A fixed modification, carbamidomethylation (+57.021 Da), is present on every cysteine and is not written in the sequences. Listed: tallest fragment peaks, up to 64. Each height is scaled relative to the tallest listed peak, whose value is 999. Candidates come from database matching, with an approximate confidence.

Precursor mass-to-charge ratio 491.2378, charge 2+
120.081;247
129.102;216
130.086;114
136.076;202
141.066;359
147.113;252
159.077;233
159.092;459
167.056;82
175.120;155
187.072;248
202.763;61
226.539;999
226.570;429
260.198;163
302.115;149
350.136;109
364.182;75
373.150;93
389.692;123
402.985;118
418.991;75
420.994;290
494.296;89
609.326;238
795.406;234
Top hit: ADWDAYLK - very high
Monoisotopic mass: 980.4603 Da
Error: +0.7 ppm
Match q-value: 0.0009
Precursor neutral mass: 980.461 Da
Annotation:
120.081;247 (?)
129.102;216 (y1-H2O)
130.086;114 (y1-NH3)
136.076;202 (imm(Y))
141.066;359 (?)
147.113;252 (y1)
159.077;233 (a2)
159.092;459 (imm(W))
167.056;82 (?)
175.120;155 (?)
187.072;248 (b2)
202.763;61 (?)
226.539;999 (?)
226.570;429 (?)
260.198;163 (y2)
302.115;149 (DW internal)
350.136;109 (DAY internal)
364.182;75 (?)
373.150;93 (b3)
389.692;123 (y6-NH3^2)
402.985;118 (?)
418.991;75 (?)
420.994;290 (?)
494.296;89 (y4)
609.326;238 (y5)
795.406;234 (y6)

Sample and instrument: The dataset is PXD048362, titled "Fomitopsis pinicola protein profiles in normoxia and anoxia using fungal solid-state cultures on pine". The origin of the sample is Fomitopsis pinicola. Proteins run briefly into SDS-PAGE, excised as a single band, trypsin digested; peptides analysed by LC-MS/MS on an Orbitrap (Q-Exactive HF / Exploris 480). Digestion enzyme: trypsin. Instrument | Orbitrap Exploris 480.